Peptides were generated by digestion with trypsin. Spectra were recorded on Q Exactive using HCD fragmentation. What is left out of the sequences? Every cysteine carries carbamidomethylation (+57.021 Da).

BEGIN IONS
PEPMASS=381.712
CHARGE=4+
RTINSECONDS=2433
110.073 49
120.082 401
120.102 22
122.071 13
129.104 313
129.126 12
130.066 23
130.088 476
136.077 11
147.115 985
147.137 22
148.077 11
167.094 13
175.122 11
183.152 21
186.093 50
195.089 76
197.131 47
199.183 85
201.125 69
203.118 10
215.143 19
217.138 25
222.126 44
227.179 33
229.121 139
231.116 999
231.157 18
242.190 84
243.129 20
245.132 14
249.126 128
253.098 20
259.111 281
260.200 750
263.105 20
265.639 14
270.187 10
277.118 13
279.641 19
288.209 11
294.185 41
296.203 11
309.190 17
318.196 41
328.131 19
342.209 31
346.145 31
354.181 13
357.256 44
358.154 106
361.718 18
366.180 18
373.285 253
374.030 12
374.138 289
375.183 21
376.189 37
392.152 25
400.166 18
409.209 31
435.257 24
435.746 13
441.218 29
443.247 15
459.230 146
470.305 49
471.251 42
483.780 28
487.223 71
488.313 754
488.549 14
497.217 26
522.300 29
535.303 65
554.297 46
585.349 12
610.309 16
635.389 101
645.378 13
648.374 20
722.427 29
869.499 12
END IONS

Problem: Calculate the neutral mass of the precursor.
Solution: The calculation (m/z − 1.00728) × 4 returns 1522.819 Da.

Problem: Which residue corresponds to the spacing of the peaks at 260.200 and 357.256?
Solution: With a residue mass of 97.053, proline (P) matches the gap of 97.056.

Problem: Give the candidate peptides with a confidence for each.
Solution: GHYISPFHDIPLK, very strong

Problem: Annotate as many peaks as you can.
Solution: 110.073 immonium H | 120.082 immonium F | 129.104 y1-18 | 130.088 y1-17 | 136.077 immonium Y | 147.115 y1 | 167.094 a2 | 195.089 b2 | 242.190 y2-18 | 260.200 y2 | 279.641 b5^2+ | 357.256 y3 | 358.154 b3 | 361.718 y6^2+ | 366.180 int(HDI) | 400.166 int(FHD) | 435.257 y7^2+ | 483.780 y8^2+ | 497.217 int(PFHD) | 610.309 int(PFHDI) | 722.427 y6 | 869.499 y7